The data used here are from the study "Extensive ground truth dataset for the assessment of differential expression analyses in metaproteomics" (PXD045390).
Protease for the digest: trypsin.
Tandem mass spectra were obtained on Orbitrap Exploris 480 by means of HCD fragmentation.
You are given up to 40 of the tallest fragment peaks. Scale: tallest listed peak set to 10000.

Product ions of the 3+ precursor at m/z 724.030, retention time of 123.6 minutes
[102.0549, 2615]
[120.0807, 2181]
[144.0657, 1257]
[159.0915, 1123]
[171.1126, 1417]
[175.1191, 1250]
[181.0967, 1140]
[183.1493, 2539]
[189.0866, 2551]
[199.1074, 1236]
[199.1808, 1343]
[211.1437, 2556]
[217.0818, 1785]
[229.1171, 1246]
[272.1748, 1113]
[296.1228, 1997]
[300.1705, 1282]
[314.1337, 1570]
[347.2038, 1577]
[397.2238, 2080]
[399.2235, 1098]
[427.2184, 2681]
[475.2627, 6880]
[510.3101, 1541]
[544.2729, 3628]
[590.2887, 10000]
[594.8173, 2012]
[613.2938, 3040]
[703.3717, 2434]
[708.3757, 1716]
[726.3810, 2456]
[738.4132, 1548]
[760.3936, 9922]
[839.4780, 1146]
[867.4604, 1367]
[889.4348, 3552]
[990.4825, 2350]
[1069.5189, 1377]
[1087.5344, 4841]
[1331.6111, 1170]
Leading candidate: DTPLWLLDEPTEGLDGATAR
Confidence: near certain, 99%
Chemical formula: C95H148N24O34; Theoretical neutral mass: 2169.0590 Da; Bonds covered: 15 of 19; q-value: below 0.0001; Order not fixed by the main ion series: D1-T2, D8-E9, G16-A17, T18-A19
Peaks accounted for: 102.0549: Imm-E | 159.0915: Imm-W | 171.1126: internal GL | 175.1191: y1 | 181.0967: internal TP-H2O | 183.1493: internal PL-CO | 189.0866: a2 | 199.1074: internal TP | 211.1437: internal PL | 217.0818: b2 | 229.1171: internal LD | 272.1748: internal LW-CO | 296.1228: b3-H2O | 300.1705: internal LW | 314.1337: b3 | 347.2038: y3 | 397.2238: internal PLW | 399.2235: a4 | 427.2184: b4 | 475.2627: y5 | 510.3101: internal PLWL | 544.2729: y11^2 | 590.2887: y6 | 613.2938: b5 | 703.3717: y7 | 708.3757: b6-H2O | 726.3810: b6 | 738.4132: internal PLWLLD | 760.3936: y8 | 889.4348: y9 | 990.4825: y10 | 1069.5189: y11-H2O | 1087.5344: y11 | 1331.6111: y13